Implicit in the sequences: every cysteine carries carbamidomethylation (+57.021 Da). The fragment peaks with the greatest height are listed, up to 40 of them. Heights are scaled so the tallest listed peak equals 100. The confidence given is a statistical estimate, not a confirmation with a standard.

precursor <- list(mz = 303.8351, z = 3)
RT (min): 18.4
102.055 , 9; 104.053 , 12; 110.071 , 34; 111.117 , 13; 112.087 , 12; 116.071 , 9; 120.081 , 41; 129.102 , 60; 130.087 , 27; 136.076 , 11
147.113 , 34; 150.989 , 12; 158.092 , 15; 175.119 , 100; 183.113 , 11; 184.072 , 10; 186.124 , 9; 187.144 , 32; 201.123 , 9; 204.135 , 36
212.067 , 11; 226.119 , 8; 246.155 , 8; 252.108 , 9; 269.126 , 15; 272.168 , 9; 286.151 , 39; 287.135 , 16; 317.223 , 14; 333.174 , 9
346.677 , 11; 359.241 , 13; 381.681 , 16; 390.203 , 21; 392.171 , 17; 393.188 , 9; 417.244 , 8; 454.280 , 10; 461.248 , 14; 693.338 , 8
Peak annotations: y1+ +K (147.113), y2+ +G (204.135), y3+ +L (317.223), y4+ +H (454.280), y1-H2O+ (129.102), y1-NH3+ (130.087), y2-H2O+ (186.124), y6-NH3++ (333.174), H immonium (110.071)
Assignment: LNNNHLGK
Certainty: confident
Modifications: none; Calculated monoisotopic mass: 908.4828 Da; Matched intensity: 31%; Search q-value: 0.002; Precursor neutral mass: 908.483 Da

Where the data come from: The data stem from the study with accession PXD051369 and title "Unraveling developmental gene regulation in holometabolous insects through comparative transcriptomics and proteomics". Material from Bombyx mori was analysed. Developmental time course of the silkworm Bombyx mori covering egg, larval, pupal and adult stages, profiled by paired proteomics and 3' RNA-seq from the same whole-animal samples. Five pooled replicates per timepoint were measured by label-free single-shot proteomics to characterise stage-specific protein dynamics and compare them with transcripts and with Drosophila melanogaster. Recorded for this sample: material: whole animal; time: pupa, day 3 post-pupation; stage: pupa. Enzymatic digestion was performed using trypsin. Instrument: Orbitrap Exploris 480, HCD.